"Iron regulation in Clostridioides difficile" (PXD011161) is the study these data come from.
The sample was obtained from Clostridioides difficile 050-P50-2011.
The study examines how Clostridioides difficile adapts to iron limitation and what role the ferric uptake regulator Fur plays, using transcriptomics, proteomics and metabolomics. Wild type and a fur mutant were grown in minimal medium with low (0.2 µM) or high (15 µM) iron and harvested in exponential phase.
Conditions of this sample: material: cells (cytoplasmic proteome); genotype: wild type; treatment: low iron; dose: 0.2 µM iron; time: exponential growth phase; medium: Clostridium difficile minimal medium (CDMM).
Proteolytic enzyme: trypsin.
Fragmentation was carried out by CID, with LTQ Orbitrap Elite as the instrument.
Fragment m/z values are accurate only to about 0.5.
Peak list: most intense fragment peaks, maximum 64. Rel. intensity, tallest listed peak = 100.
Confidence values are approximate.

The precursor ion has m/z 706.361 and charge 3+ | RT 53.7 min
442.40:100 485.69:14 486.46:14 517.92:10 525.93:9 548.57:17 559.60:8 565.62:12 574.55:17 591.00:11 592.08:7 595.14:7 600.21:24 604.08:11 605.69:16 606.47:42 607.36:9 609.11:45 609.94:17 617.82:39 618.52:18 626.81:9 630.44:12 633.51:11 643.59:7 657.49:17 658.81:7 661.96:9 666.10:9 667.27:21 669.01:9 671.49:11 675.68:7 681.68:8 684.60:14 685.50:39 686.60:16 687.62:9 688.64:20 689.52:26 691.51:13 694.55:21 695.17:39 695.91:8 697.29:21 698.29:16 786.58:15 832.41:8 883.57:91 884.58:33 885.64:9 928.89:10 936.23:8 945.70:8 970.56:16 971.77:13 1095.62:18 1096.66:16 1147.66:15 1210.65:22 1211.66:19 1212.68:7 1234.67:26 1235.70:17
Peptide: VFTRENGDDLSPGVNELVR, 0.99
Molecular formula: C90H145N27O32 | Intensity explained: 44% | Cleavages seen: 9 of 18 | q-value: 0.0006 | Species: Clostridioides difficile | Precursor neutral mass: 2116.061 Da
Peak labels: y5 at 630.44, y7 +GV at 786.58, y8 +P at 883.57, y8²⁺ at 442.40, y9 +S at 970.56, y9²⁺ at 485.69, y11²⁺ +DL at 600.21, y17²⁺ at 936.23, b5 at 633.51, b9²⁺ at 517.92, b10 +L at 1147.66, b10²⁺ at 574.55, b11 +S at 1234.67, b11²⁺ at 617.82, b13²⁺ +PG at 695.17, y11-H2O²⁺ or y16³⁺ at 591.00, y12²⁺ or b12-H2O²⁺ at 657.49, y8 iso1 at 884.58, b11 iso1 at 1235.70